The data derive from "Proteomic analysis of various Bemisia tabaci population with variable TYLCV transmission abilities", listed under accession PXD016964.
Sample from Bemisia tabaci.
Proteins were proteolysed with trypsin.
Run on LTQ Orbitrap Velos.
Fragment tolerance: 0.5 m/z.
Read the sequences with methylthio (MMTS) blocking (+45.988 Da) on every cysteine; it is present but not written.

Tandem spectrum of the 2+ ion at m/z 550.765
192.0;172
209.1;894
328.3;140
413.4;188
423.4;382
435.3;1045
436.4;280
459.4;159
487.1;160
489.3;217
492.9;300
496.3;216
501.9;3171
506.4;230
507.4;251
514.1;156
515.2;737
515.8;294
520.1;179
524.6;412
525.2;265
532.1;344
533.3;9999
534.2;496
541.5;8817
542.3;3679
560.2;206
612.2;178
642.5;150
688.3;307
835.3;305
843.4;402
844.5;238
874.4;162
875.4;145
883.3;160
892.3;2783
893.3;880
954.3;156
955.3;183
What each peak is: y4 (489.3), y5 +A (560.2), y6 +Q (688.3), y7 +F (835.3), y8 +G (892.3), y9++ +H (515.2), b2 +AH (209.1), b6 (612.2), b9 +NNN (954.3), precursor-H2O++ (541.5), y8 isotope (893.3)
Putative peptide: AHGFQANNNK (confidence 99%)
Elemental formula: C46H69N17O15
Monoisotopic mass: 1099.5159 Da
Bond coverage: 7 of 9
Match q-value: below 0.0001
Stretches of unproven order: none